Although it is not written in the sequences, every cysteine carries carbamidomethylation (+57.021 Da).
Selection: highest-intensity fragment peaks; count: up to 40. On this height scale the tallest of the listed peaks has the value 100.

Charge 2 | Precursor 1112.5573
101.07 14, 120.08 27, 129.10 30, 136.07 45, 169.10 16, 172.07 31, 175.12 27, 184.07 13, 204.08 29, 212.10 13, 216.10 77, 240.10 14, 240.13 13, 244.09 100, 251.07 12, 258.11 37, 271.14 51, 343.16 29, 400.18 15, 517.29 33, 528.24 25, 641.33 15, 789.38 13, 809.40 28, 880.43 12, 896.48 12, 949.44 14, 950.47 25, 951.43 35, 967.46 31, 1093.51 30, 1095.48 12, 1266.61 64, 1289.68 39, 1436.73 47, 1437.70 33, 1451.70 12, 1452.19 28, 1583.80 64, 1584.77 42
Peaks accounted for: {"y5": 517.29, "y7": 809.40, "y8": 880.43, "y9": 967.46, "y12": 1266.61, "y14": 1436.73, "y15": 1583.80, "b2": 172.07, "b3": 271.14, "b4": 400.18, "b5": 528.24, "b6": 641.33, "y1-H2O": 129.10, "y9-H2O": 949.44, "internal-EQ-H2O": 240.10, "internal-EQ": 258.11, "immonium Q": 101.07, "immonium F": 120.08, "immonium Y": 136.07}
Call: NGVEQIFGLGELSAYEAEGLK [99%]
Matched intensity: 49%
Residues whose order the peaks leave open: N1-G2, G8-L9, G10-L12, Y15-E16, A17-K21

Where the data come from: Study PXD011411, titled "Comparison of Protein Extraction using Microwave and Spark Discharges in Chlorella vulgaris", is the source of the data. Organism(s): Chlorella vulgaris. Sample conditions: material: whole cells; treatment: spark discharge; extract: pellet; time: directly processed. Proteolysis was carried out with trypsin. Measured on Q Exactive (HCD).